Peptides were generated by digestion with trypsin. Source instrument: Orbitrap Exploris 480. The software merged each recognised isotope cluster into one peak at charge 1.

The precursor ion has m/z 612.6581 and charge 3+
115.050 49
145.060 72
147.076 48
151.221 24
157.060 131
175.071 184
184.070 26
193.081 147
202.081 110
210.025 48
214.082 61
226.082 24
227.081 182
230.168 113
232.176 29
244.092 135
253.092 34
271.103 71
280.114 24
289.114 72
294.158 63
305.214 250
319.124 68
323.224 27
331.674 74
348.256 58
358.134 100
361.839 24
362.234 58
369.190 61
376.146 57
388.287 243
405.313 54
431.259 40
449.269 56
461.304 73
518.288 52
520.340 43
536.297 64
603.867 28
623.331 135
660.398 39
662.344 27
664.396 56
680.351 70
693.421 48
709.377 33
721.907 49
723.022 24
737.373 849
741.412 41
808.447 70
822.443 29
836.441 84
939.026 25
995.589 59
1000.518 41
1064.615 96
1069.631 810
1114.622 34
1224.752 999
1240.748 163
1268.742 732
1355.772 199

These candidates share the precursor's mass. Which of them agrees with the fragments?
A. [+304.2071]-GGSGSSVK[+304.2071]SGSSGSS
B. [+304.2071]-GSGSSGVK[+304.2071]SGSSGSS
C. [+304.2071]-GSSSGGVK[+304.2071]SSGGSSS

Answer: C, [+304.2071]-GSSSGGVK[+304.2071]SSGGSSS. Looking at matched b and y ions, we get 8 for A, 10 for B and 14 for C.

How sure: high
Peak labels:
175.071 → y2-18
184.070 → internal-SGG-18
193.081 → y2
202.081 → internal-SGG
280.114 → y3
289.114 → internal-SSGG
305.214 → intact tag
319.124 → y4-18
362.234 → b1
376.146 → y5-18
431.259 → b2-18
449.269 → b2
518.288 → b3-18
536.297 → b3
623.331 → b4
662.344 → b5-18
664.396 → internal-K[+304.2071]SSG
680.351 → b5
709.377 → a6
721.907 → b10^2
737.373 → b6
741.412 → b11-18^2
808.447 → a7
822.443 → b13^2
836.441 → b7
1000.518 → y8
1240.748 → a8
1268.742 → b8
1355.772 → b9